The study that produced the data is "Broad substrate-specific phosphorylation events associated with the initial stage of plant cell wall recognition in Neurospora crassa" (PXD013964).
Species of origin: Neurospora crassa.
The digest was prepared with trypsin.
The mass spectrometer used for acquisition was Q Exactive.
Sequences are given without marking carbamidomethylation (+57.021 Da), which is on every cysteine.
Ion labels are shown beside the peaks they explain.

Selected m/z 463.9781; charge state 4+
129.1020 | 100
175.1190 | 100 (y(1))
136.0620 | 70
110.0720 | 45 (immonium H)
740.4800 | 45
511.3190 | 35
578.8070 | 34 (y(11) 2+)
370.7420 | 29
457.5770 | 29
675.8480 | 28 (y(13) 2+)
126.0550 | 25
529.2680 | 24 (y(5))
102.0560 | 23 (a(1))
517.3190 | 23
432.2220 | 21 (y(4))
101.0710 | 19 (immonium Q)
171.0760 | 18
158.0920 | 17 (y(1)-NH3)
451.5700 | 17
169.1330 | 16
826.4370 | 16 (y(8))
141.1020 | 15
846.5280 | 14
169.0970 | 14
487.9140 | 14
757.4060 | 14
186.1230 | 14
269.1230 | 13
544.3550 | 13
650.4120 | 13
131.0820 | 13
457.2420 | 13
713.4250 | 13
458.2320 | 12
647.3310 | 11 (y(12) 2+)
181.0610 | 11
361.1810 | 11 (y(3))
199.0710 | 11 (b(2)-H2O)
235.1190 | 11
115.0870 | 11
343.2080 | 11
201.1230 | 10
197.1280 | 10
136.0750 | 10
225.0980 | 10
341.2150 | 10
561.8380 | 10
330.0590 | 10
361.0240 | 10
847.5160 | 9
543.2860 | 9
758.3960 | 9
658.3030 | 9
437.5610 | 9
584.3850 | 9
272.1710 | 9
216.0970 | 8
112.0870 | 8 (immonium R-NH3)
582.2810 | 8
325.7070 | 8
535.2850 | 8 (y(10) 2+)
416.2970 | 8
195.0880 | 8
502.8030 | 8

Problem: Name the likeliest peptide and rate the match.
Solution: ESSAQGHSSRPISPAADR (firm)

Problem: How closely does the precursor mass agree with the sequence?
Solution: Calculation gives m/z 463.9779, hence an error of +0.5 ppm.

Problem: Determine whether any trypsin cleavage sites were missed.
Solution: None were missed.

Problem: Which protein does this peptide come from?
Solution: Cell division control protein 10 (NCU03515, Q1K4P2), residues 306 to 323.

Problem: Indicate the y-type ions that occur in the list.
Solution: y1, y3, y4, y5, y8, y10, y11, y12 and y13.